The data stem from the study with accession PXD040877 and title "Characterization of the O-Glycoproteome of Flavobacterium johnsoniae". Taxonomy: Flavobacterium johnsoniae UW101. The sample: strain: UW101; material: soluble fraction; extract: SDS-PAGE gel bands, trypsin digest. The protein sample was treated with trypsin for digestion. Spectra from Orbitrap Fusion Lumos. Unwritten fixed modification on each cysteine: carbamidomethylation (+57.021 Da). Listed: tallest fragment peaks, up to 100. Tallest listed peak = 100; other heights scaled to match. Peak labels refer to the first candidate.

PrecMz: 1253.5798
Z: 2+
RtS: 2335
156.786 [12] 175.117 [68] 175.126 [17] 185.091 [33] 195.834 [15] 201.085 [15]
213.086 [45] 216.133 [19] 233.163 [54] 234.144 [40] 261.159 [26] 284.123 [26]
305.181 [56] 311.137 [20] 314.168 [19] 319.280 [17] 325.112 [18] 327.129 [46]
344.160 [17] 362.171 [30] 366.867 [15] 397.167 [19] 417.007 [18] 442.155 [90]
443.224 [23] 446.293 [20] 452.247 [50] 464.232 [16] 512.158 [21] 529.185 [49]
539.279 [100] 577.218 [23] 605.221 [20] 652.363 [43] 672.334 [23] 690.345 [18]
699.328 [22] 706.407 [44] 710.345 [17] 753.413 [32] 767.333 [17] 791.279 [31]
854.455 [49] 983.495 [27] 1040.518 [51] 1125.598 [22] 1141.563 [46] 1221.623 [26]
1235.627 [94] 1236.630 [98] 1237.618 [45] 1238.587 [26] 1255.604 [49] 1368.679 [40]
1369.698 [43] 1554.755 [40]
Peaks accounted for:
539.28  y5
442.16  internal PDND
305.18  y3
233.16  a2
1040.52  y10
452.25  y4
854.46  y8
1255.60  y12
327.13  internal PDN
1141.56  y11
213.09  internal PD
652.36  y6
1368.68  y13
1554.76  y15
234.14  y2
185.09  internal SP
753.41  y7
983.50  y9
1238.59  y12-NH3
261.16  b2
605.22  internal PDNDY
216.13  y2-H2O
Candidate: FISPDNDYGELNTGETTISFASK
Conf.: 0.99
PTMs: none | Chemical formula: C110H164N26O41 | Theoretical neutral mass: 2505.1547 Da | Error: -3.9 ppm | Share of listed intensity explained: 50% | Cleavages seen: 14 of 22 | Protein: Glyoxalase/bleomycin resistance protein/dioxygenase (Fjoh_0066, A5FNW7) | Protein positions: 31-53 | Taxon: Flavobacterium johnsoniae | Precursor neutral mass: 2505.145 Da